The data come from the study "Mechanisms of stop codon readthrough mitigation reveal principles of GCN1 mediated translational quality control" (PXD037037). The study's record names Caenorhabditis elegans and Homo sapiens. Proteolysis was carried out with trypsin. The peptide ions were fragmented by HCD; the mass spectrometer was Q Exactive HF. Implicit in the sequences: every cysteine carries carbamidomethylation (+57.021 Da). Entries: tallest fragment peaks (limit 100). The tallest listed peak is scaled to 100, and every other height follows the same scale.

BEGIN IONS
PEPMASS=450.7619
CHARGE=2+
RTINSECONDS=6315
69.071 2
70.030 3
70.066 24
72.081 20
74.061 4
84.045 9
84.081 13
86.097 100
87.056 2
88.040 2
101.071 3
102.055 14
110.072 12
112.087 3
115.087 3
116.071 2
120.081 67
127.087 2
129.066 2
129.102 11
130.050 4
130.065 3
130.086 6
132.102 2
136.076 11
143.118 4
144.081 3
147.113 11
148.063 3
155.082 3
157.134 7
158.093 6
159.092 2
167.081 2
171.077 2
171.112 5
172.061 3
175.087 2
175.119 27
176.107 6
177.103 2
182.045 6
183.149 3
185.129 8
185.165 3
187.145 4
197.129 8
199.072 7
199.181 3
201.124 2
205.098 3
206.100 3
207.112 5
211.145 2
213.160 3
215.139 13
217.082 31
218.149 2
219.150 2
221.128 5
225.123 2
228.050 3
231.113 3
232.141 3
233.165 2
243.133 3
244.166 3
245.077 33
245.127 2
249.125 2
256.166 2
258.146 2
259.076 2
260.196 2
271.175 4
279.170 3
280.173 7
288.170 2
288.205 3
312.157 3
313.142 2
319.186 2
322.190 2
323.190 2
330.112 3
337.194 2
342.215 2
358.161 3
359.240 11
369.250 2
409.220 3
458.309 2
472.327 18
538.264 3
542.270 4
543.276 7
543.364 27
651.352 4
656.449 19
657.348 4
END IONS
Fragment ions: 175.119: y(1), 288.205: y(2), 359.240: y(3), 472.327: y(4), 543.364: y(5), 656.449: y(6), 245.077: b(2), 358.161: b(3), 158.093: y(1)-NH3, 271.175: y(2)-NH3, 342.215: y(3)-NH3, 228.050: b(2)-NH3, 88.040: a(1), 217.082: a(2), 256.166: int(ALA), 369.250: int(LALA), 84.045: imm. E-H2O, 86.097: imm. L/I, 102.055: imm. E, 112.087: imm. R-NH3
Best candidate: N(deam)ELALAIR
Assignment confidence: 95%
Alternatives: n/a
Formula: C39H69N11O13
Precursor mass error: +1.8 ppm
Bonds covered: 6 of 7
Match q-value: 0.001
Measured neutral mass: 899.509 Da
Residues whose order the peaks leave open: N1-E2